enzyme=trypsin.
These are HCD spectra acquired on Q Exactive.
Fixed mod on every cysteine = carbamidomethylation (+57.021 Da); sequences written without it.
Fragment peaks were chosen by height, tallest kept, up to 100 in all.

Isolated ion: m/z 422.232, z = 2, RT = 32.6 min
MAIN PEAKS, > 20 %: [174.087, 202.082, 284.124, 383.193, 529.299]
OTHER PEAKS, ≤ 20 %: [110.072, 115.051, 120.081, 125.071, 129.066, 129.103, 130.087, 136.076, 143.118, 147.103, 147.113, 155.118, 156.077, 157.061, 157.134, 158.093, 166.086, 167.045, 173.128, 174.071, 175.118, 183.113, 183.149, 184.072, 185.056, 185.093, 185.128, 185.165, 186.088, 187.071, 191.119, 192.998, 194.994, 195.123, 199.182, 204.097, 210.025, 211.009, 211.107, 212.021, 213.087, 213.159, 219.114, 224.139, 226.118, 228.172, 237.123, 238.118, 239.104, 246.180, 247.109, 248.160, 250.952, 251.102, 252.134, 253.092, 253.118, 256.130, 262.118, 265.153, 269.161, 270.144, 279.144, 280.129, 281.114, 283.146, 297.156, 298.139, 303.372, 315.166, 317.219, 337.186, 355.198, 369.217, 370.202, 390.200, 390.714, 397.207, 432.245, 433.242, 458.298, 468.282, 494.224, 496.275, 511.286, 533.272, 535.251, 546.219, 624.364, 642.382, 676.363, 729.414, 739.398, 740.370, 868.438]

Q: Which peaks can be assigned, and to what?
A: 147.113 y1 +K, 246.180 y2 +V, 317.219 y3 +A, 432.245 y4 +D, 529.299 y5 +P, 265.153 y5^2+, 642.382 y6 +L, 729.414 y7 +S, 202.082 b2 +NS, 315.166 b3 +L, 129.103 y1-H2O, 130.087 y1-NH3, 228.172 y2-H2O, 511.286 y5-H2O, 184.072 b2-H2O, 185.056 b2-NH3, 297.156 b3-H2O, 298.139 b3-NH3, 174.087 a2, 185.093 int. PD-CO, 187.071 int. DA, 213.087 int. PD, 284.124 int. PDA, 383.193 int. PDAV, 397.207 int. LPDA

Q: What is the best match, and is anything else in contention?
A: NSLPDAVK
Est. probability: 0.99

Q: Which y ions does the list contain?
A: y1, y2, y3, y4, y5, y6 and y7.